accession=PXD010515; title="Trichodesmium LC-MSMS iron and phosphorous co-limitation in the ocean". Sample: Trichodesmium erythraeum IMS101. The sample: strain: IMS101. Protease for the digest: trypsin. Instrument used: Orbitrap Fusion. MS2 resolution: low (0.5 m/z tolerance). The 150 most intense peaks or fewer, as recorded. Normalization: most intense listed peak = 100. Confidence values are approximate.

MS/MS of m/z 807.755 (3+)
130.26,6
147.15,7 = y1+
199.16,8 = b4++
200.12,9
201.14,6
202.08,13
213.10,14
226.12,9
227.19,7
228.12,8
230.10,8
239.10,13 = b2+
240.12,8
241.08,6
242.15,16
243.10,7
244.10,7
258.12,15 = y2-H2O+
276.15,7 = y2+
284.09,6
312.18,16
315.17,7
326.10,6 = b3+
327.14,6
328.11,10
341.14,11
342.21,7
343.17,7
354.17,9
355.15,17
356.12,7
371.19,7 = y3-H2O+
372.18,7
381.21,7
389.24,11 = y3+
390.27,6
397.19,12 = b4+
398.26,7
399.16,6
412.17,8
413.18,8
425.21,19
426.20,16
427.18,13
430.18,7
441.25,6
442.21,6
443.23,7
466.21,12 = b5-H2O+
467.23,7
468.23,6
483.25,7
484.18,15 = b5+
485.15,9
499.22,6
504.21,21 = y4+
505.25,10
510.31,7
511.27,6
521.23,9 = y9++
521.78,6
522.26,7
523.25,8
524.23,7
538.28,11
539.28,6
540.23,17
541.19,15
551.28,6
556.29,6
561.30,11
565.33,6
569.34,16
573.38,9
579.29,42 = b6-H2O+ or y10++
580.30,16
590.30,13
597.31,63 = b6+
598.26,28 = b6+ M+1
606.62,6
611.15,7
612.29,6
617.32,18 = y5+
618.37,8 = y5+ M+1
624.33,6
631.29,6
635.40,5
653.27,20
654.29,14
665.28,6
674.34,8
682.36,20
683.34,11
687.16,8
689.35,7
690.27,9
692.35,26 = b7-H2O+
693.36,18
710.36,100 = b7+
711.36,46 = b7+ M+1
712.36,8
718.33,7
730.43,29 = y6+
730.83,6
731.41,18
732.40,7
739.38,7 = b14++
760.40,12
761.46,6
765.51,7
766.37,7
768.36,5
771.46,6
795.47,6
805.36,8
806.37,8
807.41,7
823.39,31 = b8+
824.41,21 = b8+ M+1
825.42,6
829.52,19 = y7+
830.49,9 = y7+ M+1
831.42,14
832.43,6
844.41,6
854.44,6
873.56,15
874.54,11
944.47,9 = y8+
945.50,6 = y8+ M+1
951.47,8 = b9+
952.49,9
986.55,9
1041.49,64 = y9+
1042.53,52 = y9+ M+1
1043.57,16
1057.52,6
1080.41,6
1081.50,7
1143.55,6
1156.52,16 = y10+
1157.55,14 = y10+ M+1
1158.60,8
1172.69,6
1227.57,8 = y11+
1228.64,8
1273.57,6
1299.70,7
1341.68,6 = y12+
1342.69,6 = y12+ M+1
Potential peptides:
- HTSASLIIQENADPDVLLDLEK	0.99
Modified residues: none
Formula: C105H173N27O38
Theoretical neutral mass: 2420.2435 Da
Intensity explained: 44%
Bond coverage: 20 of 21
Species: Trichodesmium erythraeum
Observed mass: 2420.243 Da
Order not fixed by the main ion series: H1-T2